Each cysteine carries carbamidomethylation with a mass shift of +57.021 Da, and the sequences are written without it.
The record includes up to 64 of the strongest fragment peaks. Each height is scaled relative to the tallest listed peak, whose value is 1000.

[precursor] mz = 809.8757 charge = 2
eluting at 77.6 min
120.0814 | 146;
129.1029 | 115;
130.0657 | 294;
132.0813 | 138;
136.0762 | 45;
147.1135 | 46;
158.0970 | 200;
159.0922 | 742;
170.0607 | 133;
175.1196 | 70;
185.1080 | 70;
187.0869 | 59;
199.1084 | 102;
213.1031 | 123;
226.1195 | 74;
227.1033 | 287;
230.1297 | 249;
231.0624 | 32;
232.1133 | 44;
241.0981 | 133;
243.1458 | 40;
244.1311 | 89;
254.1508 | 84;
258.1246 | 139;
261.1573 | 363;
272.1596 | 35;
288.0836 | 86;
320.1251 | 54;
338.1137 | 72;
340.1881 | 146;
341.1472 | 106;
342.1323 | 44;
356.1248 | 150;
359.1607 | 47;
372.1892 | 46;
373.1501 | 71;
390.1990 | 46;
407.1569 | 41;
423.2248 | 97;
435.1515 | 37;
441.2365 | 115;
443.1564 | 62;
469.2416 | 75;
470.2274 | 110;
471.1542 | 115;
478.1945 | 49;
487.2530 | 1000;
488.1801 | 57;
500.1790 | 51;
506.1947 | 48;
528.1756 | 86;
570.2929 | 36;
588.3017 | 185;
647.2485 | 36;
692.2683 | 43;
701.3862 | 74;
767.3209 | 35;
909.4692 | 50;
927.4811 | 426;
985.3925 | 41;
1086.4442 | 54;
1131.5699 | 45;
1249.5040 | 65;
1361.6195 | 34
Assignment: WADDGFPELTPENK 0.99
Calculated mass: 1617.7311 Da
Mass error: +3.5 ppm
Bonds covered: 10 of 13
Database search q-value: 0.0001
Measured neutral mass: 1617.737 Da
Stretches of unproven order: W1-A2, G5-F6, P7-E8
Marked peaks: {"imm(F)": 120.0814, "y1-H2O": 129.1029, "y1": 147.1135, "imm(W)": 159.0922, "int(TP)": 199.1084, "int(PE)": 227.1033, "a2": 230.1297, "int(DD)": 231.0624, "y2-H2O": 243.1458, "y2-NH3": 244.1311, "b2": 258.1246, "y2": 261.1573, "int(DDG)": 288.0836, "int(DGF)": 320.1251, "int(PEL)": 340.1881, "int(PEN)": 341.1472, "y3-H2O": 372.1892, "b3": 373.1501, "y3": 390.1990, "int(DDGF)": 435.1515, "int(PELT)": 441.2365, "y4-H2O": 469.2416, "y4-NH3": 470.2274, "y4": 487.2530, "b4": 488.1801, "y5-H2O": 570.2929, "y5": 588.3017, "b6": 692.2683, "y6": 701.3862, "y8-H2O": 909.4692, "y8": 927.4811, "y10": 1131.5699, "y12": 1361.6195}
Probable second peptide in the scan: ASIVYTSMGMSMADR (2+), giving y1 175.1196, b3 272.1596, y7 767.3209, y9 985.3925, y10 1086.4442, y11 1249.5040

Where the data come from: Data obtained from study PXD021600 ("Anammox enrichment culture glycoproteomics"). Species listed for the study: Candidatus Kuenenia stuttgartensis and Candidatus Brocadia sapporoensis. Experimental condition: material: enrichment culture biomass. The proteins had been digested by trypsin. MS instrument: Q Exactive | fragmentation: HCD.